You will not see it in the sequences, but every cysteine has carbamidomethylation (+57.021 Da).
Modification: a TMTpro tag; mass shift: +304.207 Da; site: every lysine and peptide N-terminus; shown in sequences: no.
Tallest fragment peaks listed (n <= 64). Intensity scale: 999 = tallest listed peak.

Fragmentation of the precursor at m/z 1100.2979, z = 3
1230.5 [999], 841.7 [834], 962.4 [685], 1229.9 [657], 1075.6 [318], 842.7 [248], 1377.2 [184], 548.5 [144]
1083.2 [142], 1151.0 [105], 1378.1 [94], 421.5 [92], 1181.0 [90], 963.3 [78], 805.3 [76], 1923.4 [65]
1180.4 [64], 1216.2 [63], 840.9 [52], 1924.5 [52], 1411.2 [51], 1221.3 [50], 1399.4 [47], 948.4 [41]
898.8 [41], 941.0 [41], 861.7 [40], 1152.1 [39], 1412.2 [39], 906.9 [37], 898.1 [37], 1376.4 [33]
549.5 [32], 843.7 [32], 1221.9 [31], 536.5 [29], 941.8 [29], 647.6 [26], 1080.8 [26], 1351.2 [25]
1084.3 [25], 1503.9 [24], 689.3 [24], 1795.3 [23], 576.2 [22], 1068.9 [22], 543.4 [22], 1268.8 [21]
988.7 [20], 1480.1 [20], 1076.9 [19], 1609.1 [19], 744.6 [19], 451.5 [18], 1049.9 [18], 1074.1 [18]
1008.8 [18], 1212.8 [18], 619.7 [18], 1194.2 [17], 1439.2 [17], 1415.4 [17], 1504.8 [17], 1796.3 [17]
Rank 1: EKEELIEEWQPEPLVPPVPK, firm
Chemical formula: C135[13C]21H247N27[15N]6O43
Share of listed intensity explained: 59%
Backbone bonds with an ion: 10 of 19
Protein match: Serine palmitoyltransferase 1 (SPTLC1, O15269)
Organism: Homo sapiens
Residues the ladder does not order: E1-I6, P11-E12, P13-L14, P19-K20
Fragment annotation: 841.7 (y5) | 962.4 (b10(2+)) | 1229.9 (b15(2+)) | 842.7 (y5 isotope) | 1377.2 (y10) | 548.5 (y2) | 1151.0 (y8) | 1378.1 (y10 isotope) | 421.5 (y5(2+)) | 805.3 (b8(2+)) | 1923.4 (b10) | 1180.4 (b14(2+)) | 1924.5 (b10 isotope) | 941.0 (y6) | 1152.1 (y8 isotope) | 1376.4 (b18(2+)) | 549.5 (y2 isotope) | 941.8 (y6 isotope) | 647.6 (y3) | 1351.2 (b6) | 689.3 (y10(2+)) | 1795.3 (b9) | 576.2 (y8(2+)) | 1480.1 (b7) | 1609.1 (b8) | 1796.3 (b9 isotope)

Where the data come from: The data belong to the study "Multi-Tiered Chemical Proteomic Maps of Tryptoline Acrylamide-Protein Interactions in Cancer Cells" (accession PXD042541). The sample material stems from Homo sapiens. Recorded for this sample: strain: Ramos; material: cells. The protease used was trypsin. Frag. method: CID. Low-resolution MS/MS; allow 0.5 m/z on fragment masses.